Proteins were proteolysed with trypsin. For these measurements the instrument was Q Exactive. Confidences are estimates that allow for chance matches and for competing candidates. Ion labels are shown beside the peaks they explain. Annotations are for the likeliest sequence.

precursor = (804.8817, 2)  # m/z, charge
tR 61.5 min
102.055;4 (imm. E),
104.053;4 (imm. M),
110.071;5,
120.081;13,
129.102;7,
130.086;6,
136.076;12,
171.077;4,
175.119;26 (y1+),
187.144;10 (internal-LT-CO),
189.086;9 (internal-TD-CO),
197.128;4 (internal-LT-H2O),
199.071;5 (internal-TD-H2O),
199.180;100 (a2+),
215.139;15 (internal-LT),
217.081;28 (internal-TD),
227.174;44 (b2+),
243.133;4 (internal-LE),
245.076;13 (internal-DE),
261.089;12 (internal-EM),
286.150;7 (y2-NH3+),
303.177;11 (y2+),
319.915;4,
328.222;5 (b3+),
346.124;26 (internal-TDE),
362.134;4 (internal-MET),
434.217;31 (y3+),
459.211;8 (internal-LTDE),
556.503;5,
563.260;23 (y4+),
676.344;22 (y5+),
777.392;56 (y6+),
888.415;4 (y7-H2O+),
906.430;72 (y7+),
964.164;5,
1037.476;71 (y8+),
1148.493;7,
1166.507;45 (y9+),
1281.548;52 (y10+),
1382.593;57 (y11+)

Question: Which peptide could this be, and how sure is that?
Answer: LLTDEMETLEMQR
Conf.: 99%
Also possible: none found

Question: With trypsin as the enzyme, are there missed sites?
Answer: There are none.

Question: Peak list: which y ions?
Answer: y1, y2, y3, y4, y5, y6, y7, y8, y9, y10 and y11.